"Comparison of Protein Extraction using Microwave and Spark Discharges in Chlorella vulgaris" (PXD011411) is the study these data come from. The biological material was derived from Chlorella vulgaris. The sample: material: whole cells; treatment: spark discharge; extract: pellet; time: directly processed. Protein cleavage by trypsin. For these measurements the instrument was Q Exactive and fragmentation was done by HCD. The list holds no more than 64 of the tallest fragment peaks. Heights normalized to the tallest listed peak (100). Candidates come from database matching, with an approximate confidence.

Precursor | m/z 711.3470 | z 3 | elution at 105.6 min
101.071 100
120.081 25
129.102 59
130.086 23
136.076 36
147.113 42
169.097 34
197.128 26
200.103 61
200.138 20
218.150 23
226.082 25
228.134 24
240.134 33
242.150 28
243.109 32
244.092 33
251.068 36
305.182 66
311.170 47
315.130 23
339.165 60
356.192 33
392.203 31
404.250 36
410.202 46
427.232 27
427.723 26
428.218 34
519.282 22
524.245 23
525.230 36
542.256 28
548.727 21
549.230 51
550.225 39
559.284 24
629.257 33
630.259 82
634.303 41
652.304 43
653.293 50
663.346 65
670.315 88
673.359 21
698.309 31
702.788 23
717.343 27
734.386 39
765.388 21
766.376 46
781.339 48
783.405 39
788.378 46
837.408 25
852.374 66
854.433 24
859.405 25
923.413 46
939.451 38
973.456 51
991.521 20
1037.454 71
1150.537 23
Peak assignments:
101.071,a1
670.315,b6
1037.454,y10
305.182,y3
852.374,y8
200.103,int AQ
339.165,b3-NH3
129.102,y1-H2O
973.456,y10-CH4SO
653.293,b6-NH3
781.339,y7
788.378,y8-CH4SO
410.202,b4-NH3
923.413,y9
766.376,b7-NH3
652.304,b6-H2O
147.113,y1
634.303,y6
783.405,b7
404.250,y4
525.230,b5-NH3
244.092,int DQ
356.192,b3
243.109,b2
242.150,int QI
542.256,b5
717.343,y7-CH4SO
427.232,b4
226.082,b2-NH3
837.408,b8-NH3
854.433,b8
228.134,int NL
218.150,y2
130.086,y1-NH3
1150.537,y11
315.130,int ADQ
524.245,b5-H2O
519.282,y5
765.388,b7-H2O
200.138,y2-H2O
Suggested sequence: QNLADQIAQLNAAM(ox)DDVSAK
Estimated probability: 99%
Also possible: n/a
Mods: oxidation on M14; Molecular formula: C87H146N26O34S; Theoretical neutral mass: 2131.0215 Da; Precursor error: -1.1 ppm; Matched intensity: 66%; Cleavages seen: 18 of 19; From protein: Uncharacterized protein (D9Q98_005887, A0A9D4Z0S3); Location: 101-120